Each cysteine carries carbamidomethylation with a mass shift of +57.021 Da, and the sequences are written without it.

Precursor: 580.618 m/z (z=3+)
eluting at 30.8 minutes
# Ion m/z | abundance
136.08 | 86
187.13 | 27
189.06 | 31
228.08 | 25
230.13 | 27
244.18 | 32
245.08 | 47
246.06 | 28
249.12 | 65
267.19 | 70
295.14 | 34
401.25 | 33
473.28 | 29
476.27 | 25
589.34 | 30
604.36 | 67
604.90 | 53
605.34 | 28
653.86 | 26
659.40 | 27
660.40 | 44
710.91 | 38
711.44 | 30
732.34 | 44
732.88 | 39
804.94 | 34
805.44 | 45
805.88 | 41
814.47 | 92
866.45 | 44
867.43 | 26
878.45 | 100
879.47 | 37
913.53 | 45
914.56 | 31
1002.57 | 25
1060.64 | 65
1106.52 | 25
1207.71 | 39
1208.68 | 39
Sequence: MGMNVFFVNGNKPER
How sure: very strong
Modified residues: none
Calculated mass: 1738.8283 Da
Share of listed intensity explained: 30%
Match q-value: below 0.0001
Organism: Nitrosopumilus maritimus
Precursor neutral mass: 1738.832 Da
Order taken from the database: N9-K12, P13-R15
Annotation: 401.25 = y3 +PER, 814.47 = y7, 913.53 = y8 +V, 1060.64 = y9 +F, 1207.71 = y10 +F, 604.36 = y10(2+), 653.86 = y11(2+) +V, 710.91 = y12(2+) +N, 804.94 = y14(2+) +GM, 189.06 = b2 +MG, 914.56 = y8 isotope

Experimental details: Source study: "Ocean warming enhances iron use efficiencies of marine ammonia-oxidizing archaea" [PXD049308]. The sample derives from Nitrosopumilus maritimus SCM1. Proteins were proteolysed with trypsin. Note that the instrument was Orbitrap Fusion. Fragment tolerance: 0.5 m/z.